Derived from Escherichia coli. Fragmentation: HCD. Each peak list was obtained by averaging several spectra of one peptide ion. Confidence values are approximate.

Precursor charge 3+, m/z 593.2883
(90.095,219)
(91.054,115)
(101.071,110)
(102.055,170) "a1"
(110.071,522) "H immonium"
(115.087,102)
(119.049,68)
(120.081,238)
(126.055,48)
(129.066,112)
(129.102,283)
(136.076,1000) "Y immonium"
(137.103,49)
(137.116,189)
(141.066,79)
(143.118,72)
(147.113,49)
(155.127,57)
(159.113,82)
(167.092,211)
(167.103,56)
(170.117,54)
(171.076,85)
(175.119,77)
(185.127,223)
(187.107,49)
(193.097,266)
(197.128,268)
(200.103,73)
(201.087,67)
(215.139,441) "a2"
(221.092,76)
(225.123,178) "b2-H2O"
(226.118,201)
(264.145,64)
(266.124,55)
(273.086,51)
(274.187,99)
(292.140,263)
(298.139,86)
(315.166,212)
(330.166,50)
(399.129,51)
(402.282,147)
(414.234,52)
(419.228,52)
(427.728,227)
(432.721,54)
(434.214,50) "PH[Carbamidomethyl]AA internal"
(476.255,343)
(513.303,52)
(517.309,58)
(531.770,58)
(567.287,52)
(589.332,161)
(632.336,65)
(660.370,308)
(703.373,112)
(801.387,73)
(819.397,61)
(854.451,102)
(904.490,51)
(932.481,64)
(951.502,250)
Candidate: ELGYTSEPH[Carbamidomethyl]AAVAYR[Carbamidomethyl]
Confidence in the match: 45%
Alternatives: ELGYTSE[Carbamidomethyl]PHAAVAYR[Carbamidomethyl] - 10%
Localization is not certain.